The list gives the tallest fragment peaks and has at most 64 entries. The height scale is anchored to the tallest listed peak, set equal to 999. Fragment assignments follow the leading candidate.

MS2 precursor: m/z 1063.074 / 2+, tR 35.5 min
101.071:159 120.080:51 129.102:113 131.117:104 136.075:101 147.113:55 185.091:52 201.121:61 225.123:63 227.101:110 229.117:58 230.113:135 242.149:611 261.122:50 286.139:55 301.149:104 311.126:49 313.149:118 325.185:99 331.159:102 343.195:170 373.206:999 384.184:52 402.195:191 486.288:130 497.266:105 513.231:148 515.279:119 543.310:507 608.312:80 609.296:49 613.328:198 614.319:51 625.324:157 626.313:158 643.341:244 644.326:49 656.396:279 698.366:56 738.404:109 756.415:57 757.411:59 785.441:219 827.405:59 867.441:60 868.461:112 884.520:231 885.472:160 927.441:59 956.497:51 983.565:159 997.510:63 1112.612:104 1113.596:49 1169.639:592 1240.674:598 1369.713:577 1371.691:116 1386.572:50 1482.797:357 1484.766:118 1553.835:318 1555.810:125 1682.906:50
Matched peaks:
147.113 y1 +K
373.206 y3 +PE
486.288 y4 +L
543.310 y5 +G
656.396 y6 +I
785.441 y7 +E
983.565 y9 +VV
1112.612 y10 +E
1169.639 y11 +G
1240.674 y12 +A
1369.713 y13 +E
1482.797 y14 +L
1553.835 y15 +A
242.149 b2 +LQ
343.195 b3 +T
643.341 b6 +TQA
756.415 b7 +L
885.472 b8 +E
956.497 b9 +A
129.102 y1-18
997.510 y19-18(2+)
225.123 b2-17
325.185 b3-18
625.324 b6-18
626.313 b6-17
738.404 b7-18
867.441 b8-18
201.121 internal EV-28
227.101 internal PE
229.117 internal EV
230.113 internal QT
286.139 internal GEV
301.149 internal TQA
313.149 internal QTT-18
331.159 internal QTT
402.195 internal TTQA
101.071 imm(Q)
Proposed sequence: LQTTQALEAGEVVEIGLPEK
Est. probability: 0.99
Molecular formula: C93H157N23O33
Calculated monoisotopic mass: 2124.1314 Da
Share of listed intensity explained: 78%
Backbone bonds with an ion: 15 of 19
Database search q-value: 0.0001
From protein: Sigma-E factor regulatory protein RseC (VC_2464, Q9KPA9)
Protein positions: 57-76
Protein's organism: Vibrio cholerae
Observed mass: 2124.133 Da

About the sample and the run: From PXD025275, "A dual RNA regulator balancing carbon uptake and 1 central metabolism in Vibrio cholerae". Species sampled: Vibrio cholerae O1 biovar El Tor str. N16961. Experimental condition: material: cell lysate immunoprecipitate; genotype: wild type with SPA-tagged vcdP over-expression plasmid; treatment: anti-FLAG pull-down; medium: LB; time: mid-log phase. Proteins were subjected to digestion with trypsin. Precursors were fragmented using HCD; instrument: Q Exactive Plus.